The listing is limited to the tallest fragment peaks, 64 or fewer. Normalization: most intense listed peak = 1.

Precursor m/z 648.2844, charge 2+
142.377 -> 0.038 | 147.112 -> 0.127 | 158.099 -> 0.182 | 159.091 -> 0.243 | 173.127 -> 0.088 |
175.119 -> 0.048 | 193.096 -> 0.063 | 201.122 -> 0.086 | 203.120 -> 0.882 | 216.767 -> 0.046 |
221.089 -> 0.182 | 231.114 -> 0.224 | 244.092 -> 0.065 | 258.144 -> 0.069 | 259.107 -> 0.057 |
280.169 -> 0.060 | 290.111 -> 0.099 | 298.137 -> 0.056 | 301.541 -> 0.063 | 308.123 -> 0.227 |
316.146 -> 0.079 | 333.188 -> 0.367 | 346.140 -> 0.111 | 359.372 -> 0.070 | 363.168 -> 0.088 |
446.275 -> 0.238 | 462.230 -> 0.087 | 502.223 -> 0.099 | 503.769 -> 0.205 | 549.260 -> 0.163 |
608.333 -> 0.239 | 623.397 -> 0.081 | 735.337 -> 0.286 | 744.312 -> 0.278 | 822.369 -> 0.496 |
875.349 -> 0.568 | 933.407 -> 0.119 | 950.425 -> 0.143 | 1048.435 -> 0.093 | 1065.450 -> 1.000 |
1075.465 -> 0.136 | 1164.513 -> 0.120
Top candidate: MVDQSWSNSNK, 90%
Theoretical neutral mass: 1294.5612 Da | Error: -5.4 ppm | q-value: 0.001 | Observed mass: 1294.554 Da
Annotated peaks:
- y1, 147.11
- imm W, 159.09
- a2, 203.12
- b2, 231.11
- DQ internal, 244.09
- b3, 346.14
- y4, 462.23
- y5, 549.26
- y6, 735.34
- y7, 822.37
- y8-NH3, 933.41
- y8, 950.43
- y9-NH3, 1048.44
- y9, 1065.45
- y10, 1164.51

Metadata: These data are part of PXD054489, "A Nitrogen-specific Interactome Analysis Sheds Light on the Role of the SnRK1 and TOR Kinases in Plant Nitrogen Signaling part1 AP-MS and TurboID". The sample is from Arabidopsis thaliana. Recorded for this sample: strain: PSB-D cell culture; material: cell suspension culture cells. Enzyme used for proteolysis: trypsin. The experiment used Q Exactive as its mass spectrometer.